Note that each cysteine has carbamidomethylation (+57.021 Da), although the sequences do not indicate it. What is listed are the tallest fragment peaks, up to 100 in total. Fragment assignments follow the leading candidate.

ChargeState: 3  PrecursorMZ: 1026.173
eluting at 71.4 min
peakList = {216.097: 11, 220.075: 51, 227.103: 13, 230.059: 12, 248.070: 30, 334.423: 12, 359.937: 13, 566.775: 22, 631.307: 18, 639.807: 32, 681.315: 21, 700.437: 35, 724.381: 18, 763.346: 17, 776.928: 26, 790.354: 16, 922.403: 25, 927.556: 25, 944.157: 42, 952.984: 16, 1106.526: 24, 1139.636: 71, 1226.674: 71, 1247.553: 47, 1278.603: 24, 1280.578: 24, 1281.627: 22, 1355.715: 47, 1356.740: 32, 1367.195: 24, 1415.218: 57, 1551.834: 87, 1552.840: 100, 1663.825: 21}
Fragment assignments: int(TN) = 216.10, a2 = 220.08, b2-H2O = 230.06, b2 = 248.07, y6 = 700.44, b14^2 = 763.35, y8 = 927.56, y10 = 1139.64, y11 = 1226.67, y12 = 1355.72, y26^2 = 1415.22, y14 = 1551.83, y14 isotope = 1552.84
First choice: CSPGTNTNIIDHSQPVESPDNLIEAVLR - 0.90
Formula: C129H210N38O47S; Calculated monoisotopic mass: 3075.4931 Da; Share of listed intensity explained: 56%; Cleavages seen: 7 of 27; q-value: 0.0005; Measured neutral mass: 3075.497 Da; Order not fixed by the main ion series: C1-S2, P3-Q14, P15-V16, P19-D20, N21-L22, I23-R28

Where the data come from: Cleavage enzyme: trypsin. Method used for fragmentation: HCD.